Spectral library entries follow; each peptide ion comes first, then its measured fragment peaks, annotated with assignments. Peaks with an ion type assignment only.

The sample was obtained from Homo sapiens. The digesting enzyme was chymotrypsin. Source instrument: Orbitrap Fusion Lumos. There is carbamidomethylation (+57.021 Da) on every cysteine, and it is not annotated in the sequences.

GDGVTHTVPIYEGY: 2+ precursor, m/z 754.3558
102.056=10 [E immonium],
110.072=59 [H immonium],
136.077=100 [Y immonium],
182.082=65 [y_1],
183.150=22 [int. PI-CO],
211.145=20 [int. PI],
239.103=37 [y_2],
265.119=21 [int. YE-CO],
293.115=36 [int. YE],
350.137=22 [y_3-H2O],
432.718=7 [b_9^2+],
503.252=9 [int. PIYE],
567.257=8 [b_6],
650.293=15 [b_7-H2O],
668.301=22 [b_7],
723.341=10 [y_6-H2O],
739.376=11 [a_8],
741.351=12 [y_6],
749.360=43 [b_8-H2O],
767.370=49 [b_8],
864.437=9 [b_9],
949.516=9 [a_10],
959.493=11 [b_10-H2O],
977.508=39 [b_10],
1140.569=15 [b_11],
1269.634=7 [b_12]
Certainty: almost certain